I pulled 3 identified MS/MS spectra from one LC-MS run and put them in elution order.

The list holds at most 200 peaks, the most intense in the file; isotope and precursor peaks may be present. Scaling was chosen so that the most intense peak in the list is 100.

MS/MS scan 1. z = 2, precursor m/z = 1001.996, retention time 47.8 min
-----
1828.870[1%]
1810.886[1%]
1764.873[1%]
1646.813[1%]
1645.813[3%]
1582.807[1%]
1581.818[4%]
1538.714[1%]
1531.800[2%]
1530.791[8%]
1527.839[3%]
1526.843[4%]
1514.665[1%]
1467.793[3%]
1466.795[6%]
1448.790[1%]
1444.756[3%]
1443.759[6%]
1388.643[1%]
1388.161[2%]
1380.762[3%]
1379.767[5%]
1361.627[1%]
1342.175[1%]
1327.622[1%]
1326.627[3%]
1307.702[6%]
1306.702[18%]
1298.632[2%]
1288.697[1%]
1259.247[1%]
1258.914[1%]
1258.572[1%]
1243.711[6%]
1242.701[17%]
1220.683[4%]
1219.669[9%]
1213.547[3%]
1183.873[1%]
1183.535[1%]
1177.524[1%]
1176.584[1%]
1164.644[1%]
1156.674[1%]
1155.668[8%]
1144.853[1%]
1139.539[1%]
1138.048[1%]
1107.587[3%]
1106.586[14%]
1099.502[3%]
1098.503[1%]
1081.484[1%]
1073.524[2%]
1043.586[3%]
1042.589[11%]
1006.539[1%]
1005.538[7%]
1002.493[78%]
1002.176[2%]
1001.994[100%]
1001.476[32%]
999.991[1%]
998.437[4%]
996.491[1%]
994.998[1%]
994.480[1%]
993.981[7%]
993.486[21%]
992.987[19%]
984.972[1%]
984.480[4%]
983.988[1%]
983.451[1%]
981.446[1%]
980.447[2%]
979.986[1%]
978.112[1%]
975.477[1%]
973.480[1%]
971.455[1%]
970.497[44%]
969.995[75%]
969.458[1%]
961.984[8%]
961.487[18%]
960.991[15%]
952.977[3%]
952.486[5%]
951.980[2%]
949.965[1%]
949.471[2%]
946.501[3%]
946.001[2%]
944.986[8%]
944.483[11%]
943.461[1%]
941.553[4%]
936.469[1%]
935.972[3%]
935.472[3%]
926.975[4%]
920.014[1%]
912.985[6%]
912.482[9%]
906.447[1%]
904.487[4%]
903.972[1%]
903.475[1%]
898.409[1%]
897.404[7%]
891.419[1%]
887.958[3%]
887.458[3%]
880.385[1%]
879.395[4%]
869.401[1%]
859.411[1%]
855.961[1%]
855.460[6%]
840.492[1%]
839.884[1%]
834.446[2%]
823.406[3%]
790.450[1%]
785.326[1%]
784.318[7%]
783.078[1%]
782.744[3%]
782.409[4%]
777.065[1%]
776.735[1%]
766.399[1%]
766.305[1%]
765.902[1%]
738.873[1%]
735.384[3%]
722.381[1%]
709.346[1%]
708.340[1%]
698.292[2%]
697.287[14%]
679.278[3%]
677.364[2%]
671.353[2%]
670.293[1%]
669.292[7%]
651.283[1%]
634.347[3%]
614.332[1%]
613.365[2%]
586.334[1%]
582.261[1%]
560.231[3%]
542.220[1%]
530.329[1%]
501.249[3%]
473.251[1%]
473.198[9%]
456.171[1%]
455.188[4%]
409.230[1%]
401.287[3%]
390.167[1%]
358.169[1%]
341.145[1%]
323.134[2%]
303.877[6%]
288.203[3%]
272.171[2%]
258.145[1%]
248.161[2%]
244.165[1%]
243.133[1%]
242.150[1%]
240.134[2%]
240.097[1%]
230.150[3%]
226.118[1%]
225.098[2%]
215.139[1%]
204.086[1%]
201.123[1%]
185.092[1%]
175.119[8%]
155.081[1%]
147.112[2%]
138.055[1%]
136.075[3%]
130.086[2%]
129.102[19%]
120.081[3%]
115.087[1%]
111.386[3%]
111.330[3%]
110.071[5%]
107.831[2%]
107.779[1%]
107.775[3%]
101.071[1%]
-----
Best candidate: N(deam)NKDSHSLTTNIM(ox)EILR (95%)
Marked peaks: 110.071 imm H | 175.119 y1 | 288.203 y2 | 341.145 b3-NH3 | 358.169 b3 | 390.167 int IM(ox)E | 401.287 y3 | 455.188 b4-H2O | 456.171 b4-NH3 | 473.198 b4 | 530.329 y4 | 542.220 b5-H2O | 560.231 b5 | 613.365 y5-CH4SO | 669.292 a6 | 670.293 a6+i | 677.364 y5 | 679.278 b6-H2O | 697.287 b6 | 698.292 b6+i | 722.381 y12(2+) | 765.902 y13(2+) | 766.305 b7-H2O | 766.399 y13(2+)+i | 784.318 b7 | 785.326 b7+i | 790.450 y6 | 823.406 y14(2+) | 840.492 y7-CH4SO | 855.460 y15-CH4SO(2+) | 855.961 y15-CH4SO(2+)+i | 879.395 b8-H2O | 880.385 b8-NH3 | 887.458 y15(2+) | 887.958 y15(2+)+i | 897.404 b8 | 898.409 b8+i | 904.487 y7 | 912.482 y16-CH4SO(2+) | 912.985 y16-CH4SO(2+)+i | 935.472 y16-H2O(2+) | 935.972 y16-H2O(2+)+i | 936.469 y16-H2O(2+)+2i | 944.483 y16(2+) | 944.986 y16(2+)+i | 969.995 prec-CH4SO(2+) | 970.497 prec-CH4SO(2+)+i | 980.447 b9-H2O | 981.446 b9-H2O+i | 992.987 prec-H2O(2+) | 993.486 prec-H2O(2+)+i | 993.981 prec-H2O(2+)+2i | 994.480 prec-H2O(2+)+3i | 1001.994 prec(2+) | 1002.493 prec(2+)+i | 1005.538 y8 | 1006.539 y8+i | 1042.589 y9-CH4SO | 1043.586 y9-CH4SO+i | 1081.484 b10-H2O | 1099.502 b10 | 1106.586 y9 | 1107.587 y9+i | 1155.668 y10-CH4SO | 1156.674 y10-CH4SO+i | 1213.547 b11 | 1219.669 y10 | 1242.701 y11-CH4SO | 1243.711 y11-CH4SO+i | 1288.697 y11-H2O | 1298.632 a12 | 1306.702 y11 | 1307.702 y11+i | 1326.627 b12 | 1327.622 b12+i | 1379.767 y12-CH4SO | 1380.762 y12-CH4SO+i | 1443.759 y12 | 1444.756 y12+i | 1466.795 y13-CH4SO | 1467.793 y13-CH4SO+i | 1530.791 y13 | 1531.800 y13+i | 1538.714 b14-CH4SO | 1581.818 y14-CH4SO | 1645.813 y14 | 1646.813 y14+i | 1764.873 b16-CH4SO | 1828.870 b16

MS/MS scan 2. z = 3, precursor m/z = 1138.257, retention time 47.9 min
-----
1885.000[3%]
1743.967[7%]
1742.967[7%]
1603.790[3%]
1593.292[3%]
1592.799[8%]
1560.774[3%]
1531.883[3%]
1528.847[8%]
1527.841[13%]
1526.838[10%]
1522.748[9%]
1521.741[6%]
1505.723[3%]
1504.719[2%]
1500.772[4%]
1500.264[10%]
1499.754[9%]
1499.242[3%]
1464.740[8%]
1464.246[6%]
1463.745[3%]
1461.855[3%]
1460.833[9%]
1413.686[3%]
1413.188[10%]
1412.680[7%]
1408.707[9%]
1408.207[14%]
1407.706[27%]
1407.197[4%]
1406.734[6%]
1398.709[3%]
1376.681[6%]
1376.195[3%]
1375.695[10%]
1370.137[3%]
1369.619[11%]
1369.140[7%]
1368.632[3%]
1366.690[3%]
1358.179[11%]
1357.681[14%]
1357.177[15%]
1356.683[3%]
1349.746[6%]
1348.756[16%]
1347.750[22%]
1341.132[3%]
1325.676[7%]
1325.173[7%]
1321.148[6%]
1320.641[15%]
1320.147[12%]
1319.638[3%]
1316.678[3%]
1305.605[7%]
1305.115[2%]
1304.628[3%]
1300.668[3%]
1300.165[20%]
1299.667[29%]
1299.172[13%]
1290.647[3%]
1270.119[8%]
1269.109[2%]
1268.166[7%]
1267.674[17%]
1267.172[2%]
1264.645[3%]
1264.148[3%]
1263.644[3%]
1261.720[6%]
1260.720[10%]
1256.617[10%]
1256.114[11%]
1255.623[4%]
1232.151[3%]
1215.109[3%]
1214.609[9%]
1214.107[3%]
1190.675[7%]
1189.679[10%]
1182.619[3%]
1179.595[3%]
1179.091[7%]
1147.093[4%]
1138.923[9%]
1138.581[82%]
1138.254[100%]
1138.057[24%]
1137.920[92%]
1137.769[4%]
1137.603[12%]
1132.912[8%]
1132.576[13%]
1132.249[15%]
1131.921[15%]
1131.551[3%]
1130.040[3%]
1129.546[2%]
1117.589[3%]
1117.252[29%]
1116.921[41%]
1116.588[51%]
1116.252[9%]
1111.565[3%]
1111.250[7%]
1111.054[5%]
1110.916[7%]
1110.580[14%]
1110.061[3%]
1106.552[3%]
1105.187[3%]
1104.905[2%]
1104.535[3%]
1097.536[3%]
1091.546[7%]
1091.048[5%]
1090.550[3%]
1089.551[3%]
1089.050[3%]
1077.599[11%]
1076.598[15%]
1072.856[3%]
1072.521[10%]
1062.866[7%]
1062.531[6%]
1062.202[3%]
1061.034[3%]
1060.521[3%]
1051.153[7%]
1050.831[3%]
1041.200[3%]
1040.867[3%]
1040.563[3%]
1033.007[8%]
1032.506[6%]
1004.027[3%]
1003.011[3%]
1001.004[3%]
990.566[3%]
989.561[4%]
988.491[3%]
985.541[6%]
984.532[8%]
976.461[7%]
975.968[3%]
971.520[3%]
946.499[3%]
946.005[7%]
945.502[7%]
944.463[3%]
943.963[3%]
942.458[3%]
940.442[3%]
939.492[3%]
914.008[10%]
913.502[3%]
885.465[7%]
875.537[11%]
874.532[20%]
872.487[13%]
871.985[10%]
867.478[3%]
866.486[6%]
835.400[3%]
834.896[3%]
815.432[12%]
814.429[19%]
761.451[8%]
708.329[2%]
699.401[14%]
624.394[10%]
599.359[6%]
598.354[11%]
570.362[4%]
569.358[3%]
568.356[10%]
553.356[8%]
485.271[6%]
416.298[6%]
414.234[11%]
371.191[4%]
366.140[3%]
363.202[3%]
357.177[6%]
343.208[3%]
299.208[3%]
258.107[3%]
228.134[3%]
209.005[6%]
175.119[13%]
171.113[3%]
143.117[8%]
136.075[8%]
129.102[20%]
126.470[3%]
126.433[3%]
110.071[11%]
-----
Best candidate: KVADALTN(deam)AVAHVDDM(ox)PNALSALSDLHAHKLR at M+2 (90%)
Marked peaks: 110.071 imm H | 175.119 y1 | 258.107 int ADA | 299.208 b3 | 357.177 int VADA | 371.191 int ADAL | 414.234 b4 | 416.298 y3 | 485.271 b5 | 553.356 y4 | 570.362 a6 | 598.354 b6 | 599.359 b6+i | 624.394 y5 | 699.401 b7 | 761.451 y6 | 814.429 b8 | 815.432 b8+i | 834.896 b16(2+) | 835.400 b16(2+)+i | 871.985 y16(2+) | 872.487 y16(2+)+i | 874.532 y7 | 875.537 y7+i | 885.465 b9 | 913.502 y17-CH4SO(2+) | 914.008 y17-CH4SO(2+)+i | 940.442 b18(2+) | 945.502 y17(2+) | 946.005 y17(2+)+i | 946.499 y17(2+)+2i | 975.968 b19(2+) | 976.461 b19(2+)+i | 984.532 b10 | 985.541 b10+i | 989.561 y8 | 990.566 y8+i | 1003.011 y18(2+) | 1032.506 b20(2+) | 1033.007 b20(2+)+i | 1060.521 y19(2+) | 1076.598 y9 | 1077.599 y9+i | 1110.061 y20(2+) | 1116.252 prec-CH4SO(3+) | 1116.588 prec-CH4SO(3+)+i | 1116.921 prec-CH4SO(3+)+2i | 1117.252 prec-CH4SO(3+)+3i | 1131.921 prec-NH3(3+) | 1132.249 prec-NH3(3+)+i | 1132.576 prec-NH3(3+)+2i | 1132.912 prec-NH3(3+)+3i | 1189.679 y10 | 1190.675 y10+i | 1214.107 y22(2+) | 1214.609 y22(2+)+i | 1215.109 y22(2+)+2i | 1260.720 y11 | 1261.720 y11+i | 1263.644 y23(2+) | 1264.148 y23(2+)+i | 1264.645 y23(2+)+2i | 1267.172 y24-CH4SO(2+) | 1267.674 y24-CH4SO(2+)+i | 1268.166 y24-CH4SO(2+)+2i | 1269.109 b25(2+) | 1290.647 y24-NH3(2+) | 1299.172 y24(2+) | 1299.667 y24(2+)+i | 1300.165 y24(2+)+2i | 1300.668 y24(2+)+3i | 1347.750 y12 | 1348.756 y12+i | 1356.683 y25(2+) | 1357.177 y25(2+)+i | 1357.681 y25(2+)+2i | 1358.179 y25(2+)+3i | 1406.734 b14 | 1407.197 y26(2+) | 1407.706 y26(2+)+i | 1408.207 y26(2+)+2i | 1408.707 y26(2+)+3i | 1460.833 y13 | 1463.745 y27(2+) | 1464.246 y27(2+)+i | 1464.740 y27(2+)+2i | 1504.719 b15-NH3 | 1505.723 b15-NH3+i | 1521.741 b15 | 1522.748 b15+i | 1742.967 y16 | 1743.967 y16+i

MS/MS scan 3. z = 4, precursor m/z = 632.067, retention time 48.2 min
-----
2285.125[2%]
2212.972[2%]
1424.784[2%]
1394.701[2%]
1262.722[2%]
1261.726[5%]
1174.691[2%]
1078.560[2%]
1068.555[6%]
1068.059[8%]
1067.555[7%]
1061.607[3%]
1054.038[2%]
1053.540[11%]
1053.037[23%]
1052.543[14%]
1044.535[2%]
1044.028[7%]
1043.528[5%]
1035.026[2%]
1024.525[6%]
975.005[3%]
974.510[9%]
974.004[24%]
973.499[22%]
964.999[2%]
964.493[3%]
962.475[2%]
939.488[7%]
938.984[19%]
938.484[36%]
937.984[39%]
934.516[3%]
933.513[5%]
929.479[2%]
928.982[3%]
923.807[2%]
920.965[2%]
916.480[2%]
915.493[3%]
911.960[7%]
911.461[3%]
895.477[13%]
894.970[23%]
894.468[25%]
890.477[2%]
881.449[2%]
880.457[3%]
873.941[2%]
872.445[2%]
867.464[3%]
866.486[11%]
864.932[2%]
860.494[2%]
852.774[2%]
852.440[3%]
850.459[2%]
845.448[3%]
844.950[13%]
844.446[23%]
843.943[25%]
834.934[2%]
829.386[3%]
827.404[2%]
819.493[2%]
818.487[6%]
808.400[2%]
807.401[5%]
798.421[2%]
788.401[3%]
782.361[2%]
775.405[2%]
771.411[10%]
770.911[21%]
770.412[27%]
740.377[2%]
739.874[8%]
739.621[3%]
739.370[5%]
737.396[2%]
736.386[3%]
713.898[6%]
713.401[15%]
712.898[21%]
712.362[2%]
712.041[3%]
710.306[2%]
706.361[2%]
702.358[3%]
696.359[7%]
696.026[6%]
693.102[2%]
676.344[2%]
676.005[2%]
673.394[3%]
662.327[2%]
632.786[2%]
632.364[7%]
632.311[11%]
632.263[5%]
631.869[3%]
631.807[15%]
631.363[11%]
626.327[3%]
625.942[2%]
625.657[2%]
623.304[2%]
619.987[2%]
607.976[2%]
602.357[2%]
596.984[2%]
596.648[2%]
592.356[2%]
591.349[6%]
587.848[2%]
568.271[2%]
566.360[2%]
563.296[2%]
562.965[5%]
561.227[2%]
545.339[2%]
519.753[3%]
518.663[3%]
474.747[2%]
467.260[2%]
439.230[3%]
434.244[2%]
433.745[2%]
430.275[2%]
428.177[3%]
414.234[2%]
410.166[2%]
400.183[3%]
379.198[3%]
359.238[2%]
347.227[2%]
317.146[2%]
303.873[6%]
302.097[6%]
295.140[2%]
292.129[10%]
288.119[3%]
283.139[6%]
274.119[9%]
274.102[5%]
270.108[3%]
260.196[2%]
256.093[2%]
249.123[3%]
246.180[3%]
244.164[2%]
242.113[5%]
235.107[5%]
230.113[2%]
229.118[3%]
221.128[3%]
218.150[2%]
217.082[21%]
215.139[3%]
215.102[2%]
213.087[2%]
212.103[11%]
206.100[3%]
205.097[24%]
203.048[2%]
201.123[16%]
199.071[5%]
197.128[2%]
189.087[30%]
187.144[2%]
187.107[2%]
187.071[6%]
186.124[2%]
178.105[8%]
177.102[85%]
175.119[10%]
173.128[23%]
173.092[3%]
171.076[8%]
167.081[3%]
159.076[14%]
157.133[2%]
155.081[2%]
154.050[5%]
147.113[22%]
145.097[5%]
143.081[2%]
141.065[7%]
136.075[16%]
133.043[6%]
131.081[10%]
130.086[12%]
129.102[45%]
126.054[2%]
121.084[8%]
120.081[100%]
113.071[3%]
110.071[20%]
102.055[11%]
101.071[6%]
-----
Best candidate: GFSEGTASTFDYSLKDRAPFTVK at M+1 (99%)
Marked peaks: 102.055 imm E | 120.081 imm F | 121.084 imm F+i | 129.102 y1-H2O | 130.086 y1-NH3 | 131.081 int GT-CO | 136.075 imm Y | 141.065 int GT-H2O | 145.097 int TA-CO | 147.113 y1 | 155.081 int TA-H2O | 159.076 int GT | 171.076 int ST-H2O | 173.092 int TA | 173.128 int SL-CO | 177.102 a2 | 178.105 a2+i | 187.071 int EG | 189.087 int ST | 199.071 int SE-H2O | 201.123 int SL | 205.097 b2 | 206.100 b2+i | 212.103 int GTA-H2O | 217.082 int SE | 221.128 int TF-CO | 230.113 int GTA | 235.107 int FS | 246.180 y2 | 249.123 int TF | 256.093 int SEG-H2O | 270.108 int EGT-H2O | 274.102 int SEG | 274.119 b3-H2O | 288.119 int EGT | 292.129 b3 | 317.146 int GTAS | 347.227 y3 | 467.260 y8(2+) | 561.227 b6-H2O | 562.965 y14(3+) | 563.296 y14(3+)+i | 587.848 y10(2+) | 591.349 y5 | 592.356 y5+i | 596.648 y15(3+) | 596.984 y15(3+)+i | 625.657 y16(3+) | 712.898 y12(2+) | 713.401 y12(2+)+i | 713.898 y12(2+)+2i | 770.412 y13(2+) | 770.911 y13(2+)+i | 771.411 y13(2+)+2i | 818.487 y7 | 819.493 y7+i | 834.934 y14-H2O(2+) | 843.943 y14(2+) | 844.446 y14(2+)+i | 844.950 y14(2+)+2i | 845.448 y14(2+)+3i | 894.468 y15(2+) | 894.970 y15(2+)+i | 895.477 y15(2+)+2i | 916.480 y8-NH3 | 928.982 y16-H2O(2+) | 929.479 y16-H2O(2+)+i | 933.513 y8 | 934.516 y8+i | 937.984 y16(2+) | 938.484 y16(2+)+i | 938.984 y16(2+)+2i | 939.488 y16(2+)+3i | 964.493 y17-H2O(2+) | 964.999 y17-H2O(2+)+i | 973.499 y17(2+) | 974.004 y17(2+)+i | 974.510 y17(2+)+2i | 975.005 y17(2+)+3i | 1043.528 y19-H2O(2+) | 1044.028 y19-H2O(2+)+i | 1044.535 y19-H2O(2+)+2i | 1052.543 y19(2+) | 1053.037 y19(2+)+i | 1053.540 y19(2+)+2i | 1054.038 y19(2+)+3i | 1061.607 y9 | 1174.691 y10 | 1261.726 y11 | 1262.722 y11+i | 1424.784 y12

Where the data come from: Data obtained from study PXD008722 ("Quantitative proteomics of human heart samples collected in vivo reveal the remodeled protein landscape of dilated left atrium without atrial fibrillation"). The material is from Homo sapiens. Sample conditions: material: right atrium biopsy; clinical group: mitral valve regurgitation; fraction: 4. Proteolytic enzyme: trypsin. Instrument = Q Exactive; fragmentation = HCD.